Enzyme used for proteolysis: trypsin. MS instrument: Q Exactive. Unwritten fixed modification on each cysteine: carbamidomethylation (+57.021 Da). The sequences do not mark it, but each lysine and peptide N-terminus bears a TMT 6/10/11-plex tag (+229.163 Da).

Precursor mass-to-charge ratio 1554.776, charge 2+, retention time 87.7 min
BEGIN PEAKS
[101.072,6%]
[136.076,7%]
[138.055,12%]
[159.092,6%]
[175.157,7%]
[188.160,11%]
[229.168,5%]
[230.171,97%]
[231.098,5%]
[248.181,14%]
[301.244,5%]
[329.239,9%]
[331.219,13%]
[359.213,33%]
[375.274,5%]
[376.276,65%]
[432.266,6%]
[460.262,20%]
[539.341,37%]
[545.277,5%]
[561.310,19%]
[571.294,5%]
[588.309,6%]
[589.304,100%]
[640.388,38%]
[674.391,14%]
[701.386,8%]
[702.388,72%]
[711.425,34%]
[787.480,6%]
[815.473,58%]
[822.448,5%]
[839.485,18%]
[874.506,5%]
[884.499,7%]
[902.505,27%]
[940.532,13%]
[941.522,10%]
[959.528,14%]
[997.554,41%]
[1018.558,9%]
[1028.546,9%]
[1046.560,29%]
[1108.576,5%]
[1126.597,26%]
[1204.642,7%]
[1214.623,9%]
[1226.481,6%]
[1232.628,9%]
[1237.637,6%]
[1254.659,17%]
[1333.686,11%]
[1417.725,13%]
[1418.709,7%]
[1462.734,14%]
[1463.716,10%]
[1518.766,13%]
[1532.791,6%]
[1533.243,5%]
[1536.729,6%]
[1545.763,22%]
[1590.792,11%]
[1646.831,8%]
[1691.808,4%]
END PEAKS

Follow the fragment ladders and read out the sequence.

The precursor, m/z 1554.776 with charge state 2+, has neutral mass 3107.537 Da.

Here is the y series, read from the C-terminus and starting from water plus a proton (19.018):
y1 376.276: +357.258 = K(+229.16)
y2 539.341: +163.065 = Y
y3 640.388: +101.047 = T
y4 711.425: +71.037 = A
y5 839.485: +128.060 = Q
y6 940.532: +101.047 = T
y7 997.554: +57.022 = G
y8 1126.597: +129.043 = E
y9 1254.659: +128.062 = Q
y10 1417.725: +163.066 = Y
y11 1518.766: +101.041 = T
y12 1646.831: +128.065 = Q
MH+ exceeds the last y ion by 1461.71, corresponding to residues not identified by this step

Here is the b series, read from the N-terminus and starting from a proton (1.007):
b1 359.213: +358.206 = E with the terminal +229.16
b2 460.262: +101.049 = T
b3 589.304: +129.042 = E
b4 702.388: +113.084 = L/I
b5 815.473: +113.085 = L/I
b6 902.505: +87.032 = S
b7 959.528: +57.023 = G
b8 1046.560: +87.032 = S
b9 1232.628: +186.068 = W
b10 1333.686: +101.058 = T
b11 1462.734: +129.048 = E
b12 1590.792: +128.058 = Q

Peptide: ETEILSGSWTEQTYQEGTQATYK | calculated mass: 3107.534 Da. The mass differences alone cannot distinguish L from I.

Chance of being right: 99%
Interpreted peaks: immonium Q at 101.072 | immonium Y at 136.076 | immonium W at 159.092 | tag ion at 230.171 | internal-TE at 231.098 | a1 at 331.219 | b1 at 359.213 | y1 at 376.276 | a2 at 432.266 | b2 at 460.262 | y2 at 539.341 | a3 at 561.310 | b3-H2O at 571.294 | b3 at 589.304 | y3 at 640.388 | a4 at 674.391 | b4 at 702.388 | y4 at 711.425 | a5 at 787.480 | b5 at 815.473 | y5 at 839.485 | a6 at 874.506 | b6-H2O at 884.499 | b6 at 902.505 | y6 at 940.532 | b7-H2O at 941.522 | b7 at 959.528 | y7 at 997.554 | a8 at 1018.558 | b8-H2O at 1028.546 | b8 at 1046.560 | y8-H2O at 1108.576 | y8 at 1126.597 | a9 at 1204.642 | b9-H2O at 1214.623 | b9 at 1232.628 | y9-NH3 at 1237.637 | y9 at 1254.659 | b10 at 1333.686 | y10 at 1417.725 | b11 at 1462.734 | y11 at 1518.766 | p-H2O^2 at 1545.763 | b12 at 1590.792 | y12 at 1646.831